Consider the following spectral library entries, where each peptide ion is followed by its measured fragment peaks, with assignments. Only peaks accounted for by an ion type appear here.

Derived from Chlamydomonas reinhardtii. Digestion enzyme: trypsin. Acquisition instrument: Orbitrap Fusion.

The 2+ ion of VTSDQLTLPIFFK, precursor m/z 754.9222
120.08 / 211 (imm F);
147.11 / 282 (y1);
173.13 / 421 (a2);
183.15 / 206 (int. LP-CO);
201.12 / 299 (b2);
211.14 / 296 (int. LP);
270.14 / 236 (b3-H2O);
441.25 / 407 (y3);
651.39 / 852 (y5);
764.47 / 426 (y6);
865.52 / 999 (y7);
1308.72 / 493 (y11)
Conf.: 0.99